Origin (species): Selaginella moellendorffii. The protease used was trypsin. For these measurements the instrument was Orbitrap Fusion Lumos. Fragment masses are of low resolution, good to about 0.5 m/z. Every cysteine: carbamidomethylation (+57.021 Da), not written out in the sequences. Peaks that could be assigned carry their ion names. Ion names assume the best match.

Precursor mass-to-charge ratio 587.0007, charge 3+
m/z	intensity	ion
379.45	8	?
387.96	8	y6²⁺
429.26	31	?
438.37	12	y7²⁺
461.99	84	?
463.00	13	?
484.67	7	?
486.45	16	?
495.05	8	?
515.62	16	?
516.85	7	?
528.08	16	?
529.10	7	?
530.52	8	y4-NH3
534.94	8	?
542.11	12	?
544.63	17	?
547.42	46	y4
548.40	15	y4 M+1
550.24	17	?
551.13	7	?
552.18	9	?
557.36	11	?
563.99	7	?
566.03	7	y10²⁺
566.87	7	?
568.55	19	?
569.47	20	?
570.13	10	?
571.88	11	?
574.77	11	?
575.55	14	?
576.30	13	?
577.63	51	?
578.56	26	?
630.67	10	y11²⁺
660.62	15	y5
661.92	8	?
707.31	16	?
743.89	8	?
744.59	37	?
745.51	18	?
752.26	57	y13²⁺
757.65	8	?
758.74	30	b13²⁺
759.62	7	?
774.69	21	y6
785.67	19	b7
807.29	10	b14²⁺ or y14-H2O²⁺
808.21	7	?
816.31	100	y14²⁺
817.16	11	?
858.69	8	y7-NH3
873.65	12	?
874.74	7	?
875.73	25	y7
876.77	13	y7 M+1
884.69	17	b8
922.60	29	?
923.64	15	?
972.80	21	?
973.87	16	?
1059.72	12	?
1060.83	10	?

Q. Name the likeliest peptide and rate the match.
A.
  KKNEEGVVTNLFRPK	99%